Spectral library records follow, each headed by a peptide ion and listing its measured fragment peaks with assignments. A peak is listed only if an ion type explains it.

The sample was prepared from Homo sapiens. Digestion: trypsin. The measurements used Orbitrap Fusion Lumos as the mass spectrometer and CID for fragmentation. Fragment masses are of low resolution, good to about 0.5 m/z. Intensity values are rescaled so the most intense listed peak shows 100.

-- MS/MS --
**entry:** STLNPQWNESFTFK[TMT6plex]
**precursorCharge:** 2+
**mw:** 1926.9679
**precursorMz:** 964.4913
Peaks
(376.28,11) [y1]
(523.32,9) [y2]
(624.32,14) [b6-NH3 or y3]
(757.27,100) [y10 2+]
(771.37,5) [y4]
(810.34,6) [b7-NH3]
(814.36,26) [y11 2+]
(827.49,4) [b7]
(858.50,15) [y5]
(870.88,9) [y12 2+]
(924.49,4) [b8-NH3]
(941.56,4) [b8]
(987.61,7) [y6]
(1053.49,4) [b9-NH3]
(1101.64,20) [y7]
(1287.68,10) [y8]
(1512.82,7) [y10]
(1535.74,4) [b13-NH3]
Match confidence: 99%

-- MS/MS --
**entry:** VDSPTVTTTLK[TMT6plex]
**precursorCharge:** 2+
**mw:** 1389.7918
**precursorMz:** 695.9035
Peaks
(376.21,56) [y1]
(377.11,5) [y1 isotope]
(482.20,5) [b5-H2O]
(489.29,38) [y2]
(490.20,7) [y2 isotope]
(536.39,6) [y8-H2O 2+]
(545.41,52) [y8 2+]
(579.85,23) [y9-H2O 2+]
(581.30,27) [b6-H2O]
(588.89,25) [y9 2+]
(590.39,16) [y3]
(599.23,26) [b6]
(600.23,7) [b6 isotope]
(673.30,4) [y4-H2O]
(682.32,9) [b7-H2O]
(686.98,41) [p-H2O 2+]
(691.43,6) [y4]
(783.31,7) [b8-H2O]
(792.47,100) [y5]
(793.40,17) [y5 isotope]
(884.44,11) [b9-H2O]
(891.48,8) [y6]
(902.41,14) [b9]
(997.48,13) [b10-H2O]
(1015.48,17) [b10]
(1016.48,6) [b10 isotope]
(1089.75,4) [y8]
Match confidence: 99%

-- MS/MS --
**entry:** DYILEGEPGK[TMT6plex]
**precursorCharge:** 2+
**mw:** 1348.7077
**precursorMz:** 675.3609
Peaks
(251.05,2) [a2]
(376.28,3) [y1]
(392.16,7) [b3]
(479.89,6) [y7 2+]
(505.24,5) [b4]
(530.36,100) [y3]
(531.36,11) [y3 isotope]
(536.39,5) [y8 2+]
(616.33,2) [b5-H2O]
(634.28,14) [b5]
(635.26,2) [b5 isotope]
(659.33,8) [y4]
(666.43,8) [p-H2O 2+]
(691.30,4) [b6]
(716.37,20) [y5]
(717.40,3) [y5 isotope]
(792.31,3) [a7]
(802.28,7) [b7-H2O]
(820.32,70) [b7]
(821.36,15) [b7 isotope]
(845.44,8) [y6]
(846.39,2) [y6 isotope]
(958.56,4) [y7]
Match confidence: 99%

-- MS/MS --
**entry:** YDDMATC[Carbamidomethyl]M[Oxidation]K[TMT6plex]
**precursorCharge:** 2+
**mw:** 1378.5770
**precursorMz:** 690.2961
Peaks
(376.24,32) [y1]
(394.06,26) [b3]
(523.23,36) [y2]
(551.22,19) [y7 2+]
(596.19,31) [b5]
(681.35,48) [p-H2O 2+]
(683.35,25) [y3]
(784.32,100) [y4]
(785.35,17) [y4 isotope]
(839.20,9) [b7-H2O]
(855.39,53) [y5]
(856.50,12) [y5 isotope]
(986.39,13) [y6]
(1004.27,11) [b8]
Match confidence: 99%

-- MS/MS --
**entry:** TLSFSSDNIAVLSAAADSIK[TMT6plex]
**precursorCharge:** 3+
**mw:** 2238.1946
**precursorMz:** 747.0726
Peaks
(376.22,73) [y1]
(377.24,15) [y1 isotope]
(489.34,25) [y2]
(490.20,6) [y2 isotope]
(576.28,10) [y3]
(673.35,4) [y4-H2O]
(691.42,14) [y4]
(692.38,7) [y4 isotope]
(730.49,9) [b15-H2O 2+]
(738.41,5) [b7]
(762.40,9) [y5]
(775.09,19) [b16 2+]
(833.48,6) [y6]
(867.13,19) [b18-H2O 2+]
(876.19,41) [b18 2+]
(923.75,100) [b19-H2O 2+]
(932.72,19) [b19 2+]
(965.37,6) [b9]
(1135.55,6) [b11]
(1248.73,5) [b12]
Match confidence: 99%

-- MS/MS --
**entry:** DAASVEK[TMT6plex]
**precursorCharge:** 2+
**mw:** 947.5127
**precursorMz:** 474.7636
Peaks
(159.07,3) [a2]
(186.96,7) [b2]
(258.03,9) [b3]
(327.09,4) [b4-H2O]
(345.04,18) [b4]
(376.22,24) [y1]
(377.21,4) [y1 isotope]
(381.60,17) [y5 2+]
(426.16,55) [b5-H2O]
(427.16,9) [b5-H2O isotope]
(444.18,31) [b5]
(445.02,4) [b5 isotope]
(465.83,40) [p-H2O 2+]
(505.24,100) [y2]
(506.20,19) [y2 isotope]
(555.18,4) [b6-H2O]
(573.21,16) [b6]
(574.17,2) [b6 isotope]
(604.41,27) [y3]
(605.35,6) [y3 isotope]
(691.41,23) [y4]
(692.35,4) [y4 isotope]
Match confidence: 98%